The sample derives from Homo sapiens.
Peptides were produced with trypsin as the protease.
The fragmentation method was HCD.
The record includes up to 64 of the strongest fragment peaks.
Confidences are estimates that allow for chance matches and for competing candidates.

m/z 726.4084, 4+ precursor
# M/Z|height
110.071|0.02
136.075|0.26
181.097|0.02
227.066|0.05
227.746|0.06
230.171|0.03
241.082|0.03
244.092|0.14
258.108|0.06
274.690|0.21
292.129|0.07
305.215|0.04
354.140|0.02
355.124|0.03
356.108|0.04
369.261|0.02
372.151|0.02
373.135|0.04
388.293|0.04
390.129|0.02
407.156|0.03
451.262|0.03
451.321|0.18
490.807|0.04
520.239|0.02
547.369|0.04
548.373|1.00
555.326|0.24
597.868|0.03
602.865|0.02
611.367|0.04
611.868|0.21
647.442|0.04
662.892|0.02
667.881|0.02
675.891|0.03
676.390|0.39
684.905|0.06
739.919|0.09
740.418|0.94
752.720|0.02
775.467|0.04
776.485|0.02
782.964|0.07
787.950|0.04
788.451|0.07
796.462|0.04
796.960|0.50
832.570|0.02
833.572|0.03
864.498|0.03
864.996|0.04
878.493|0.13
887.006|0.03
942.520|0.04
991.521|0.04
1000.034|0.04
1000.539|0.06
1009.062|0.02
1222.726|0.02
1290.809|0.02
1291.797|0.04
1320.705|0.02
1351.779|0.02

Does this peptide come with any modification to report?
Yes: a TMTpro tag on the N-terminus, a TMTpro tag on K1 and a TMTpro tag on K16.

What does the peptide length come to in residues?
It has 16 residues.

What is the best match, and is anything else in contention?
[TMTpro]-K[TMTpro]NEELEQLYQDQEVPK[TMTpro]
Match confidence: 99%

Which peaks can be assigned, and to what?
548.373 -> y2, 740.418 -> b7(2+), 796.960 -> b8(2+), 676.390 -> b6(2+), 136.075 -> imm(Y), 555.326 -> b4(2+), 611.868 -> b5(2+), 274.690 -> y2(2+), 451.321 -> y1, 244.092 -> NE internal, 878.493 -> b9(2+), 788.451 -> b8-NH3(2+), 292.129 -> YQ internal, 258.108 -> EQ internal, 1000.539 -> b11(2+)+i, 373.135 -> NEE internal, 942.520 -> b10(2+), 1000.034 -> b11(2+), 490.807 -> b3(2+), 647.442 -> y3, 991.521 -> b11-NH3(2+), 787.950 -> b8-H2O(2+), 305.215 -> intact tag, 355.124 -> NEE-H2O internal, 407.156 -> YQD internal, 372.151 -> QDQ internal, 1351.779 -> b6, 602.865 -> b5-H2O(2+), 1222.726 -> b5, 776.485 -> y4, 667.881 -> b6-NH3(2+), 520.239 -> LYQD internal, 369.261 -> b1(2+)